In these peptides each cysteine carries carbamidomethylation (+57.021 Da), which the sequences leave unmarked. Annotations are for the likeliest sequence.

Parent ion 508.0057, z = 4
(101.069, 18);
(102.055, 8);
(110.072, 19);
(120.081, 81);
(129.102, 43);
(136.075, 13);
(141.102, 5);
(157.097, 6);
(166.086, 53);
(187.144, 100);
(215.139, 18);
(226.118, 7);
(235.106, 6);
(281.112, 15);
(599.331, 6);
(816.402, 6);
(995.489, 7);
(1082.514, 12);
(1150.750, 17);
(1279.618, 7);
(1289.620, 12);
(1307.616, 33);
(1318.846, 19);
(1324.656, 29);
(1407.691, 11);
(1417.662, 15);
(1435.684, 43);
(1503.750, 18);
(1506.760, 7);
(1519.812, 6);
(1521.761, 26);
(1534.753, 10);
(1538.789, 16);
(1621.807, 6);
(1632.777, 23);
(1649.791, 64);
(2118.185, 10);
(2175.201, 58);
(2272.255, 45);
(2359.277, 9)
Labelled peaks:
102.055 → imm. E
110.072 → imm. H
120.081 → imm. F
166.086 → y(1)
187.144 → a(2)
215.139 → b(2)
226.118 → PQ internal
281.112 → y(2)
816.402 → b(14)-H2O 2+
1279.618 → b(11)-NH3
1503.750 → b(13)-H2O
1521.761 → b(13)
Leading candidate: TISEEERKVHSPQQVDF
Probability correct: 90%
Calculated mass: 2027.9912 Da
Share of listed intensity explained: 40%
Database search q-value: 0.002
Protein match: Myosin light chain kinase, smooth muscle (Mylk, Q6PDN3)
Position in protein: 925-941
Precursor neutral mass: 2027.994 Da
Order not fixed by the main ion series: T1-I2, S3-Q13, Q14-V15

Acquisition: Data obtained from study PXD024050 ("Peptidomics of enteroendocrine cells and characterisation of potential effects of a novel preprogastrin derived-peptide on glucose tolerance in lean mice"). Organism(s): Mus musculus. No protease was used to prepare these peptides. The spectra were recorded on Q Exactive.